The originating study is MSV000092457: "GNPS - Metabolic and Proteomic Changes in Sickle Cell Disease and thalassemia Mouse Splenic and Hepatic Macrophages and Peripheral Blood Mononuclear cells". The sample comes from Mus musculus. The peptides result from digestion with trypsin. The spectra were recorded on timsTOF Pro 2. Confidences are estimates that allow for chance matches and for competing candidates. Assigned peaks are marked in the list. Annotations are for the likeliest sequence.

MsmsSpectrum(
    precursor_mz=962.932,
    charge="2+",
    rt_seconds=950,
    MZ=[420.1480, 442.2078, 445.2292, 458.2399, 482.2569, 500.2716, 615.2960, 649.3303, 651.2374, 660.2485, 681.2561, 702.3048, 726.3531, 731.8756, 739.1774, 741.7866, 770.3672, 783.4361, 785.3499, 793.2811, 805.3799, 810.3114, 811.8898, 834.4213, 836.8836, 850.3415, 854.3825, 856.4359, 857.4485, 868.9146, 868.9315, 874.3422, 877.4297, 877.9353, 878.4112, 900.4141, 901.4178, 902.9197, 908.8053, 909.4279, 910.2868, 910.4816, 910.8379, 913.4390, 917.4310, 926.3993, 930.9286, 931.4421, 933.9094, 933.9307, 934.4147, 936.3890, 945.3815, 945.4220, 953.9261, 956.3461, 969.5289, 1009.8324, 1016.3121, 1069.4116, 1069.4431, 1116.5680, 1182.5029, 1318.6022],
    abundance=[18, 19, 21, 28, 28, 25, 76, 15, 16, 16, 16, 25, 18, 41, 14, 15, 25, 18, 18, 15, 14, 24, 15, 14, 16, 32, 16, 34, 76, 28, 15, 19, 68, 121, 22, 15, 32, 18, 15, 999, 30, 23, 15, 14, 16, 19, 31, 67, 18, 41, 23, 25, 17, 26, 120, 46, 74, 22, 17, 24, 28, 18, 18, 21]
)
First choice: no peptide assigned